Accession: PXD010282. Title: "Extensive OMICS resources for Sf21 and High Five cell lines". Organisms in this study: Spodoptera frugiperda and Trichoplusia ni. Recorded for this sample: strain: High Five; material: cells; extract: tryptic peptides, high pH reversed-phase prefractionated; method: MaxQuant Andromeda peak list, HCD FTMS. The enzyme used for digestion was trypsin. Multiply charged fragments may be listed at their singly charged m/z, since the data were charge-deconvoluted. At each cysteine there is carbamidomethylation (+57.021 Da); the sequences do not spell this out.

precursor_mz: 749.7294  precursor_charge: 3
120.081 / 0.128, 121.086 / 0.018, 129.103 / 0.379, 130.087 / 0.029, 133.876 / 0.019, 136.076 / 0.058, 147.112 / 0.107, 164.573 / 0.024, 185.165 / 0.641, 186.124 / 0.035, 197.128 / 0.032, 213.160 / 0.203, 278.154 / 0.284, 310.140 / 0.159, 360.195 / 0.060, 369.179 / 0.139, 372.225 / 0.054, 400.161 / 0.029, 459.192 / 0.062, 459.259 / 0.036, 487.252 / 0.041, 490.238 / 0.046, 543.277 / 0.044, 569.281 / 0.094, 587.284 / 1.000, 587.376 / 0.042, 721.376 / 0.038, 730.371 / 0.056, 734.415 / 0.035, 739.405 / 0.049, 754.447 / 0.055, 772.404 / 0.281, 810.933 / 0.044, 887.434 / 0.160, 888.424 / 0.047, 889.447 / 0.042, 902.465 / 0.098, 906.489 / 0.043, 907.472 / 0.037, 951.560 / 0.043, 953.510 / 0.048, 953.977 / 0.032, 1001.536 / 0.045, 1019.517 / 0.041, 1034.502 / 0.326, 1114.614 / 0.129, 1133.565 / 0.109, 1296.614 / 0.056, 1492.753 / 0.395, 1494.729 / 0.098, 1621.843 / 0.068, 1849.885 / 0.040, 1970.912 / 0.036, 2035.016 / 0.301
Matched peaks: immonium F at 120.08, immonium F+i at 121.09, y1-H2O at 129.10, y1-NH3 at 130.09, immonium Y at 136.08, y1 at 147.11, a2 at 185.17, internal-GK at 186.12, internal-PV at 197.13, b2 at 213.16, y2 at 278.15, internal-PPD at 310.14, internal-PVY at 360.20, internal-PVYV at 459.26, y4 at 490.24, y5-H2O at 569.28, y5 at 587.28, y7 at 772.40, y14^2 at 810.93, y8 at 887.43, b9 at 951.56, y17^2 at 953.51, y9 at 1034.50, b10 at 1114.61, y10 at 1133.57, y11 at 1296.61, y13 at 1492.75, y18 at 2035.02
Call: LVEN[+0.9840]GIKPVYVFDGKPPDMK (probable, 95%)
Mods: deamidation on N4
Formula: C104H163N23O30S
Calculated mass: 2246.1657 Da
Matched intensity: 80%
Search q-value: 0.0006